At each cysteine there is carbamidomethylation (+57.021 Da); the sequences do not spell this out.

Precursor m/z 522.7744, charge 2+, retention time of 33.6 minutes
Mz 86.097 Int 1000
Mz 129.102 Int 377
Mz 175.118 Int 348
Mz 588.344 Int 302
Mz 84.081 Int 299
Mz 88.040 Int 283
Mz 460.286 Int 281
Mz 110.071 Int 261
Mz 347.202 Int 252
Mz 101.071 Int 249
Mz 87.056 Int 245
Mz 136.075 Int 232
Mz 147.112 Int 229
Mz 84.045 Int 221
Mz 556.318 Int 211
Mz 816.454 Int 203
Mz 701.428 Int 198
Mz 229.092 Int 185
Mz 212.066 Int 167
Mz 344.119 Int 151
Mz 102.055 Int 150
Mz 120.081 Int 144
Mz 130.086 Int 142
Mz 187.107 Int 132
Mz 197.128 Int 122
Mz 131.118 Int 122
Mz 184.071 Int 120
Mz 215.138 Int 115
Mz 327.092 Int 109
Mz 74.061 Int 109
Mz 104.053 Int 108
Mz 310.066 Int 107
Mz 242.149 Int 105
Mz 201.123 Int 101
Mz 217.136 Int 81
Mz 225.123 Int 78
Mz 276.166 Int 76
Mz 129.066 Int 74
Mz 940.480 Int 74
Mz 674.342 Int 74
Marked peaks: immonium T = 74.06 | immonium Q-NH3 = 84.05 | immonium L/I = 86.10 | a1 = 87.06 | immonium D = 88.04 | immonium Q = 101.07 | y1 = 175.12 | b2-NH3 = 212.07 | b2 = 229.09 | internal LQ = 242.15 | y2 = 276.17 | b3-NH3 = 327.09 | b3 = 344.12 | y3 = 347.20 | y4 = 460.29 | y5 = 588.34 | y6 = 701.43 | y7 = 816.45
Top hit: NNDLQIATR (0.99)
Chemical formula: C42H73N15O16
Calculated monoisotopic mass: 1043.5360 Da
Matched intensity: 57%
Protein's organism: Sparus aurata
Observed mass: 1043.534 Da
Order not fixed by the main ion series: none

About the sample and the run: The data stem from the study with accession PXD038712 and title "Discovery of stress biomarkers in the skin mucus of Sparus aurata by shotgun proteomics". organism=Sparus aurata. Experimental condition: material: skin mucus; treatment: hypoxia. Digestion of the proteins employed trypsin. Spectra from Q Exactive.